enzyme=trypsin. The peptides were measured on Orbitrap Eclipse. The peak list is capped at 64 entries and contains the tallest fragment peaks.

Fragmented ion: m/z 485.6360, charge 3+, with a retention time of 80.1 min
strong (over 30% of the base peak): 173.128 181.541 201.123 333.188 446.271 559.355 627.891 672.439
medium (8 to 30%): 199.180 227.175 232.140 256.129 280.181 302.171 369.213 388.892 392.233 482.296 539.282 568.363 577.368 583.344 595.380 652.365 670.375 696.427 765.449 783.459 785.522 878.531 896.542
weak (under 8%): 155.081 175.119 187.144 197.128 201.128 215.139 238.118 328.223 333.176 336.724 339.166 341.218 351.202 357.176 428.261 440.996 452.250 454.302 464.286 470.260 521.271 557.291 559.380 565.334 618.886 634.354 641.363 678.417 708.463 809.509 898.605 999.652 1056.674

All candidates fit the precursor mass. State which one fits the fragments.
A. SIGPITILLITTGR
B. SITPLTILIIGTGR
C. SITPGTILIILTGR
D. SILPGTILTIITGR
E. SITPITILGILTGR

C, that is, SITPGTILIILTGR. Counting the matched b and y ions gives 5 for A, 8 for B, 20 for C, 9 for D and 12 for E.

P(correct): 99%
Explained peaks:
ion	m/z
internal PG	155.08
a2	173.13
y1	175.12
internal IT-CO	187.14
internal IT-H2O	197.13
internal IL-CO	199.18
b2	201.12
internal IT	215.14
internal IL	227.18
y2	232.14
internal TPG-H2O	238.12
internal TPG	256.13
y5²⁺	280.18
b3	302.17
internal TIL	328.22
y3	333.19
y6²⁺	336.72
internal TPGT	357.18
internal ITPG	369.21
y4-H2O	428.26
y4	446.27
internal PGTIL	482.30
b6-H2O	539.28
b6	557.29
y5	559.36
y11-H2O²⁺	568.36
y11²⁺	577.37
internal PGTILI	595.38
y12-H2O²⁺	618.89
y12²⁺	627.89
b7-H2O	652.37
b7	670.38
y6	672.44
b8-H2O	765.45
b8	783.46
y7	785.52
b9-H2O	878.53
b9	896.54
y8	898.61
y9	999.65
y10	1056.67